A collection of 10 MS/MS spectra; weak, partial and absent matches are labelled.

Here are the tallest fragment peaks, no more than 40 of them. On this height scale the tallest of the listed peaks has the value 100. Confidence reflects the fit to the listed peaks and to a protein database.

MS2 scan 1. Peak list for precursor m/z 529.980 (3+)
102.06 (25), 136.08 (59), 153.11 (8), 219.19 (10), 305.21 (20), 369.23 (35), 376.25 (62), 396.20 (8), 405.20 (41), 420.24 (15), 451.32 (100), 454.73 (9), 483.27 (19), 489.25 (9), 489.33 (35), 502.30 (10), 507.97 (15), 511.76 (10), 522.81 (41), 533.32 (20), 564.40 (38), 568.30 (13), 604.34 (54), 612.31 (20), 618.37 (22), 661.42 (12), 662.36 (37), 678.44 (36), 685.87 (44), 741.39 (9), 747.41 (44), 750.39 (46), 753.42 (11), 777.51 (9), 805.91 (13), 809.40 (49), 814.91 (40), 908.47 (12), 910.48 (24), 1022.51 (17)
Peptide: unknown

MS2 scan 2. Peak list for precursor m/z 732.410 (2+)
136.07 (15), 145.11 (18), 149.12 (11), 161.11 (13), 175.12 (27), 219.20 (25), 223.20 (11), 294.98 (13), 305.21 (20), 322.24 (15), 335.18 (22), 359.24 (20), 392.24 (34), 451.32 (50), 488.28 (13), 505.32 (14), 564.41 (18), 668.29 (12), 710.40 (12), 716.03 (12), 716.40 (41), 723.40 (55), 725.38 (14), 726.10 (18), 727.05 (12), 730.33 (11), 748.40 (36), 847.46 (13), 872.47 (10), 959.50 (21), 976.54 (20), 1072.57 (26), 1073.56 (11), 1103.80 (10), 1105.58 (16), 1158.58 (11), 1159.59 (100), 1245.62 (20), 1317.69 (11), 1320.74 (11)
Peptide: none found

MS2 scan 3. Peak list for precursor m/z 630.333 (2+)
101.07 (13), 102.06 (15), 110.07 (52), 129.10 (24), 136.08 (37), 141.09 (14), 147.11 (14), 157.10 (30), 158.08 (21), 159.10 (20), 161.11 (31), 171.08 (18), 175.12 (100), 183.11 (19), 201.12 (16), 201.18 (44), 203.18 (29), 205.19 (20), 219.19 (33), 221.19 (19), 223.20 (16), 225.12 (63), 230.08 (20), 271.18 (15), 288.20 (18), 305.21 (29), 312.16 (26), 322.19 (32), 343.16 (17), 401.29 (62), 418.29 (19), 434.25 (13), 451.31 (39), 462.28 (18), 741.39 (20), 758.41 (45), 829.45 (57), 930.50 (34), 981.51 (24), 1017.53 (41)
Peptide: (+42.01)-SLSTAQNDLLR (confident)
Intensity explained: 49%
Taxon: Phaeodactylum tricornutum
Residues whose order the peaks leave open: S1-L2, Q6-D8
Marked peaks:
101.07 13 imm(Q)
102.06 15 a1
110.07 52 unassigned
129.10 24 unassigned
136.08 37 unassigned
141.09 14 unassigned
147.11 14 unassigned
157.10 30 unassigned
158.08 21 unassigned
159.10 20 unassigned
161.11 31 unassigned
171.08 18 unassigned
175.12 100 y1
183.11 19 internal LS-H2O
201.12 16 internal LS
201.18 44 unassigned
203.18 29 unassigned
205.19 20 unassigned
219.19 33 unassigned
221.19 19 unassigned
223.20 16 unassigned
225.12 63 b2-H2O
230.08 20 internal ND
271.18 15 y2-NH3
288.20 18 y2
305.21 29 unassigned
312.16 26 b3-H2O
322.19 32 unassigned
343.16 17 internal NDL
401.29 62 y3
418.29 19 unassigned
434.25 13 unassigned
451.31 39 unassigned
462.28 18 unassigned
741.39 20 y6-NH3
758.41 45 y6
829.45 57 y7
930.50 34 y8
981.51 24 unassigned
1017.53 41 y9

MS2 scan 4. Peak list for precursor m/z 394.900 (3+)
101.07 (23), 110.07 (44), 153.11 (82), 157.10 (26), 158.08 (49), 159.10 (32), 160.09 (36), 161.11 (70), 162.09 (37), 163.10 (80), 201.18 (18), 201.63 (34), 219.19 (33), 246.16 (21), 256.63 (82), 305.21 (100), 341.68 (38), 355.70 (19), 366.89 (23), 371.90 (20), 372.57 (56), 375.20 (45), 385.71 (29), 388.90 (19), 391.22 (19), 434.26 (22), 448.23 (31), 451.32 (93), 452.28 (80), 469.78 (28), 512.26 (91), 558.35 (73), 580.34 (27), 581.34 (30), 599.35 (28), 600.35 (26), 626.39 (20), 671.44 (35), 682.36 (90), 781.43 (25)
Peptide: no reliable match

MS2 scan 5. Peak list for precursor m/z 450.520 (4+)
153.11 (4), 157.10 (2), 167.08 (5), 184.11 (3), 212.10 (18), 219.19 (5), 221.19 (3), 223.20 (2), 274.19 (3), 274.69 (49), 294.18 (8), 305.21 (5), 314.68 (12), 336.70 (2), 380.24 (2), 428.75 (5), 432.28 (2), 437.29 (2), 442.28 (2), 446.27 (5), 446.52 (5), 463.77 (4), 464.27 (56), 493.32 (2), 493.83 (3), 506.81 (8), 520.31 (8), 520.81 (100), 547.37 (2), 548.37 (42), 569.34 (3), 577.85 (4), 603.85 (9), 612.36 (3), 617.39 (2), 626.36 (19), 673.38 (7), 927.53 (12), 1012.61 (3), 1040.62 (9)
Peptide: (+304.21)-RFTFALPNPK(+304.21) (tentative)
Marked peaks:
153.11 4 unassigned
157.10 2 unassigned
167.08 5 unassigned
184.11 3 internal PN-CO
212.10 18 internal PN
219.19 5 unassigned
221.19 3 unassigned
223.20 2 unassigned
274.19 3 unassigned
274.69 49 y2^2
294.18 8 unassigned
305.21 5 whole tag
314.68 12 unassigned
336.70 2 unassigned
380.24 2 y4^2
428.75 5 b4^2
432.28 2 unassigned
437.29 2 unassigned
442.28 2 unassigned
446.27 5 p-NH3^4
446.52 5 p-NH3^4 iso1
463.77 4 unassigned
464.27 56 b5^2
493.32 2 unassigned
493.83 3 unassigned
506.81 8 unassigned
520.31 8 unassigned
520.81 100 b6^2
547.37 2 unassigned
548.37 42 y2
569.34 3 b7^2
577.85 4 unassigned
603.85 9 unassigned
612.36 3 unassigned
617.39 2 unassigned
626.36 19 b8^2
673.38 7 unassigned
927.53 12 b5
1012.61 3 unassigned
1040.62 9 b6

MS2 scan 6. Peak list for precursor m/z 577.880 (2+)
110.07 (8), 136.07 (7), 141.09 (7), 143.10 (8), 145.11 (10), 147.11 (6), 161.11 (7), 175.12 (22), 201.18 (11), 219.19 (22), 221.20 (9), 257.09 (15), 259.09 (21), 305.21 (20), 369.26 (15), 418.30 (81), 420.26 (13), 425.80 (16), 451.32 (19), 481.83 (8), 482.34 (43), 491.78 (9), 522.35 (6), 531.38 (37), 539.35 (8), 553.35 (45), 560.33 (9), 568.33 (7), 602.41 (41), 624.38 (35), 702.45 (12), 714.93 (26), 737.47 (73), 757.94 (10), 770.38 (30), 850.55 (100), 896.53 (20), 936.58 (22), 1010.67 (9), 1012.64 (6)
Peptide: (+304.21)-LLAPPALR (tentative)
Marked peaks:
110.07 8 unassigned
136.07 7 unassigned
141.09 7 unassigned
143.10 8 unassigned
145.11 10 unassigned
147.11 6 unassigned
161.11 7 unassigned
175.12 22 y1
201.18 11 unassigned
219.19 22 unassigned
221.20 9 unassigned
257.09 15 unassigned
259.09 21 unassigned
305.21 20 whole tag
369.26 15 unassigned
418.30 81 b1
420.26 13 unassigned
425.80 16 unassigned
451.32 19 unassigned
481.83 8 unassigned
482.34 43 unassigned
491.78 9 unassigned
522.35 6 unassigned
531.38 37 b2
539.35 8 unassigned
553.35 45 y5
560.33 9 unassigned
568.33 7 unassigned
602.41 41 b3
624.38 35 y6
702.45 12 unassigned
714.93 26 unassigned
737.47 73 y7
757.94 10 unassigned
770.38 30 unassigned
850.55 100 unassigned
896.53 20 unassigned
936.58 22 unassigned
1010.67 9 unassigned
1012.64 6 unassigned

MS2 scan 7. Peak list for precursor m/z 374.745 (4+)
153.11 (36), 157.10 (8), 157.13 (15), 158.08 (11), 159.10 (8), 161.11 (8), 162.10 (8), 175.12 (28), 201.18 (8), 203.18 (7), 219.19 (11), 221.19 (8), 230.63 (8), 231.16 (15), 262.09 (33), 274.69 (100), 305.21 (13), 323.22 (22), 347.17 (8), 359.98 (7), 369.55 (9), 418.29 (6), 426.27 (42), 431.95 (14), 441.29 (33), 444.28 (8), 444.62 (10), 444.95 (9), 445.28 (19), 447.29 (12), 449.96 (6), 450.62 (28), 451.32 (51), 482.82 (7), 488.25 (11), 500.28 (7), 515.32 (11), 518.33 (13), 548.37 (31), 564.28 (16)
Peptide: (+304.21)-RALPFK(+304.21)R (leaning)
Marked peaks:
153.11 36 unassigned
157.10 8 unassigned
157.13 15 unassigned
158.08 11 unassigned
159.10 8 unassigned
161.11 8 unassigned
162.10 8 unassigned
175.12 28 y1
201.18 8 unassigned
203.18 7 unassigned
219.19 11 unassigned
221.19 8 unassigned
230.63 8 unassigned
231.16 15 b1^2
262.09 33 unassigned
274.69 100 unassigned
305.21 13 unassigned
323.22 22 b3^2
347.17 8 unassigned
359.98 7 unassigned
369.55 9 unassigned
418.29 6 unassigned
426.27 42 y4^2
431.95 14 unassigned
441.29 33 b6^3
444.28 8 unassigned
444.62 10 unassigned
444.95 9 unassigned
445.28 19 b5^2
447.29 12 unassigned
449.96 6 unassigned
450.62 28 unassigned
451.32 51 unassigned
482.82 7 y5^2
488.25 11 unassigned
500.28 7 unassigned
515.32 11 b2-NH3
518.33 13 y6^2
548.37 31 unassigned
564.28 16 unassigned

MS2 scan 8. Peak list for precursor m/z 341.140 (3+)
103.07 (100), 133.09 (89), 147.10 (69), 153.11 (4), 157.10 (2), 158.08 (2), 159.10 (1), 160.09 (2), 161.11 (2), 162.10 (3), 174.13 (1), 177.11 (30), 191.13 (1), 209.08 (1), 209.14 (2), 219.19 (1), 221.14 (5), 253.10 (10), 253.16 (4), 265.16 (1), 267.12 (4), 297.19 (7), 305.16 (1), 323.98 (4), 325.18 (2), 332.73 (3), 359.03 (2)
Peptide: no peptide assigned

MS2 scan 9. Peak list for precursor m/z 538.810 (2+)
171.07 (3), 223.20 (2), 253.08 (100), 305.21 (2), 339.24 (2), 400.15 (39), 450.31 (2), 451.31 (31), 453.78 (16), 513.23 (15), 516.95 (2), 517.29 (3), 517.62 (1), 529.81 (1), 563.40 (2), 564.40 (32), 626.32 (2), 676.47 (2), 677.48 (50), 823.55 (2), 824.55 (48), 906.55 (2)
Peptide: (+42.01)-AGNDILK(+304.21) (doubtful)
Marked peaks:
171.07 3 b2
223.20 2 unassigned
253.08 100 unassigned
305.21 2 unassigned
339.24 2 unassigned
400.15 39 b4
450.31 2 unassigned
451.31 31 y1
453.78 16 y5^2
513.23 15 b5
516.95 2 unassigned
517.29 3 unassigned
517.62 1 unassigned
529.81 1 p-H2O^2
563.40 2 unassigned
564.40 32 y2
626.32 2 b6
676.47 2 unassigned
677.48 50 y3
823.55 2 unassigned
824.55 48 unassigned
906.55 2 y5

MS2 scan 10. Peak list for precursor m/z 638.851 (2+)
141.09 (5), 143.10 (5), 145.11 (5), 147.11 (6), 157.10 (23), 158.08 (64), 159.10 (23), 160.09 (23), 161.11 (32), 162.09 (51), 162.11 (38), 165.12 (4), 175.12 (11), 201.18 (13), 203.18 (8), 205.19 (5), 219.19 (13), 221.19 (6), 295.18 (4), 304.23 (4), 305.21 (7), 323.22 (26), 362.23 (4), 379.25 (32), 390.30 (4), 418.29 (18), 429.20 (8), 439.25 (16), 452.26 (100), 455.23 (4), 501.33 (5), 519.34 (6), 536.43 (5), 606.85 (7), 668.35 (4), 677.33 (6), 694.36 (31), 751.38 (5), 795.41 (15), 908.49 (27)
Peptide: (+304.21)-LTPGGPGM(+15.99)AR (tentative)
Marked peaks:
141.09 5 unassigned
143.10 5 unassigned
145.11 5 unassigned
147.11 6 unassigned
157.10 23 unassigned
158.08 64 unassigned
159.10 23 unassigned
160.09 23 unassigned
161.11 32 unassigned
162.09 51 unassigned
162.11 38 unassigned
165.12 4 unassigned
175.12 11 y1
201.18 13 unassigned
203.18 8 unassigned
205.19 5 unassigned
219.19 13 unassigned
221.19 6 unassigned
295.18 4 unassigned
304.23 4 unassigned
305.21 7 unassigned
323.22 26 unassigned
362.23 4 unassigned
379.25 32 unassigned
390.30 4 a1
418.29 18 b1
429.20 8 unassigned
439.25 16 unassigned
452.26 100 unassigned
455.23 4 unassigned
501.33 5 b2-H2O
519.34 6 b2
536.43 5 unassigned
606.85 7 unassigned
668.35 4 unassigned
677.33 6 unassigned
694.36 31 y8-CH4SO
751.38 5 unassigned
795.41 15 y9-CH4SO
908.49 27 unassigned

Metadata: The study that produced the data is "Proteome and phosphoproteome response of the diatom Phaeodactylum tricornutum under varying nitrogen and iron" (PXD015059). Biological source: Phaeodactylum tricornutum. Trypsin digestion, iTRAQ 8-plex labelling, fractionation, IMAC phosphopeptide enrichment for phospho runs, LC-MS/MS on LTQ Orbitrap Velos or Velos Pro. Proteins were proteolysed with trypsin. Note that the instrument was LTQ Orbitrap Velos.